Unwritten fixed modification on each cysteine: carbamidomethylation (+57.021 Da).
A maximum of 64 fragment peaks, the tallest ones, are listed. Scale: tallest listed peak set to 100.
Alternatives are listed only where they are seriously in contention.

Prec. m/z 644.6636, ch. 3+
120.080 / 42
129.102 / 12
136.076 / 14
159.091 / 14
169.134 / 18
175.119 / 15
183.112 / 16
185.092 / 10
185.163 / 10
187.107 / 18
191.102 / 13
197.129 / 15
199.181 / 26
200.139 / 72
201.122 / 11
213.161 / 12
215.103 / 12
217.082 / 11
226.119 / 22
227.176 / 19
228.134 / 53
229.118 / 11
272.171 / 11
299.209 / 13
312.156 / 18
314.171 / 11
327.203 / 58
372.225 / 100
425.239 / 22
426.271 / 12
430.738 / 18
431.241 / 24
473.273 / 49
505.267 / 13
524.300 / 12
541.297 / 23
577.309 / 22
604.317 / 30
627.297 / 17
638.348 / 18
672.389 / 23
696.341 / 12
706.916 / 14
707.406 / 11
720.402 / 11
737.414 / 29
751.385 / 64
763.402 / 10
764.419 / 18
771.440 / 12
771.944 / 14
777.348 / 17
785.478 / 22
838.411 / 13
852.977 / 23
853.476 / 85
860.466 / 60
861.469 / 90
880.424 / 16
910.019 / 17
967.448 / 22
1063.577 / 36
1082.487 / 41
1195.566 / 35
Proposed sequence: NLVVDPVLDSEFMTPQK
Match confidence: 99%
Mods: none
Chemical formula: C86H138N20O28S
Calculated mass: 1930.9710 Da
Share of listed intensity explained: 55%
From protein: Dense granule protein GRA12 (TGME49_275860, S8GJ92)
Location: 72-88
Protein's organism: Toxoplasma gondii
Stretches of unproven order: N1-L2, P15-K17
Assignments:
* 120.080 = Imm-F
* 129.102 = y_1-H2O
* 169.134 = int(PV-CO)
* 187.107 = int(VD-CO)
* 197.129 = int(PV)
* 200.139 = a_2
* 201.122 = int(LD-CO)
* 213.161 = int(LV)
* 215.103 = int(VD)
* 217.082 = int(SE)
* 226.119 = int(PQ)
* 228.134 = b_2
* 229.118 = int(LD)
* 299.209 = a_3
* 312.156 = int(VDP)
* 314.171 = int(VVD)
* 327.203 = b_3
* 372.225 = y_3
* 425.239 = int(DPVL)
* 426.271 = b_4
* 473.273 = y_4
* 541.297 = b_5
* 604.317 = y_5
* 638.348 = b_6
* 696.341 = y_12²⁺
* 720.402 = b_7-NH3
* 737.414 = b_7
* 751.385 = y_6
* 880.424 = y_7
* 967.448 = y_8
* 1082.487 = y_9
* 1195.566 = y_10

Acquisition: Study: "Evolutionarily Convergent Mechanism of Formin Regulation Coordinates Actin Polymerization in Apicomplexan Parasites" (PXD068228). The sample originates from Toxoplasma gondii ME49. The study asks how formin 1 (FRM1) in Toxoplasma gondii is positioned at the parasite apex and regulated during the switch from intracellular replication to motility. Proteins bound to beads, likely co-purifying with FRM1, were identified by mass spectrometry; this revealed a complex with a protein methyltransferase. Sample details: strain: ME49; extract: in-gel tryptic digest. Protein digestion was performed with trypsin. Spectra were acquired on Orbitrap Eclipse.